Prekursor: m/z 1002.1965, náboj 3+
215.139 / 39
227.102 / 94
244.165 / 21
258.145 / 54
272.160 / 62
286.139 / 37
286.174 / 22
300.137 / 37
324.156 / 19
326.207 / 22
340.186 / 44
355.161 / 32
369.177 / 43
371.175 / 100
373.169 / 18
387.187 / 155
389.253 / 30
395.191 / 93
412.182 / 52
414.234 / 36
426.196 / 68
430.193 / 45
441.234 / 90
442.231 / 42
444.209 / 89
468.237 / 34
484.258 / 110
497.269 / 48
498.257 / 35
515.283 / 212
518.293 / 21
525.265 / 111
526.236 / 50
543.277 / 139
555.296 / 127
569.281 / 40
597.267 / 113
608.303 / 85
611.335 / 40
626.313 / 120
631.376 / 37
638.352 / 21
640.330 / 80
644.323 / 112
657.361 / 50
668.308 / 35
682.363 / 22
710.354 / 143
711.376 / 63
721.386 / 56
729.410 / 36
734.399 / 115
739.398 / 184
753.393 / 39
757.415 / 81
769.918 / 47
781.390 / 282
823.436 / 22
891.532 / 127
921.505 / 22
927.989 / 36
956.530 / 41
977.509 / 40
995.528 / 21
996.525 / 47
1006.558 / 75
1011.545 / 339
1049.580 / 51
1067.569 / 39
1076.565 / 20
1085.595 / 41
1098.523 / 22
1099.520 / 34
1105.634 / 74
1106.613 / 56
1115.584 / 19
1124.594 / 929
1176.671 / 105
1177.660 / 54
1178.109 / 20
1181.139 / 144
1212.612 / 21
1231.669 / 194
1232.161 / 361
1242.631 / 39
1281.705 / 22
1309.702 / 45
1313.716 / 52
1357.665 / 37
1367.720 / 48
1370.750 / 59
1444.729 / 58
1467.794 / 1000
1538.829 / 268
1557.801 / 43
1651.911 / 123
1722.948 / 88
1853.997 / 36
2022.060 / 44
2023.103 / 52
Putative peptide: TGLDGVTLPEPAMALAPGHAVDFLIETLR, high
PTMs: none
Theoretical neutral mass: 3003.5739 Da
Share of listed intensity explained: 77%
Bonds covered: 21 of 28
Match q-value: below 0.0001
Protein match: Purine nucleosidase (Pden_4001, A1B973)
Species: Paracoccus denitrificans
Observed mass: 3003.568 Da
Stretches of unproven order: T1-L3, P9-E10, P11-A12, F23-L24, T27-R29
Matched peaks: 215.139 (internal TL) | 227.102 (internal PE) | 244.165 (a3) | 258.145 (internal GVT) | 272.160 (b3) | 286.139 (internal GLD) | 300.137 (internal PAM) | 324.156 (internal PEP) | 340.186 (internal LPE) | 369.177 (b4-H2O) | 371.175 (internal PAMA) | 373.169 (internal DGVT) | 387.187 (b4) | 389.253 (y3) | 395.191 (internal PEPA) | 426.196 (b5-H2O) | 441.234 (internal TLPE) | 444.209 (b5) | 484.258 (internal PAMAL) | 515.283 (a6) | 518.293 (y4) | 525.265 (b6-H2O) | 526.236 (internal PEPAM) | 543.277 (b6) | 555.296 (internal PAMALA) | 597.267 (internal PEPAMA) | 626.313 (b7-H2O) | 631.376 (y5) | 644.323 (b7) | 657.361 (y11++) | 729.410 (a8) | 734.399 (y13++) | 739.398 (b8-H2O) | 757.415 (b8) | 769.918 (y14++) | 891.532 (y7) | 996.525 (precursor-NH3+++) | 1006.558 (y8) | 1011.545 (y19++) | 1105.634 (y9) | 1115.584 (y21-H2O++) | 1124.594 (y21++) | 1176.671 (y10) | 1181.139 (y22++) | 1231.669 (y23++) | 1232.161 (y23++ M+1) | 1309.702 (y25++) | 1313.716 (y11) | 1370.750 (y12) | 1467.794 (y13) | 1538.829 (y14) | 1651.911 (y15) | 1722.948 (y16) | 1853.997 (y17) | 2022.060 (y19)

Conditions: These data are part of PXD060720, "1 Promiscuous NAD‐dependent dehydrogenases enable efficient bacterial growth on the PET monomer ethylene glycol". Source organism: Paracoccus denitrificans SD1. Sample details: material: cells. The protein sample was treated with trypsin for digestion. Spectra were recorded on Orbitrap Exploris 480 using HCD fragmentation.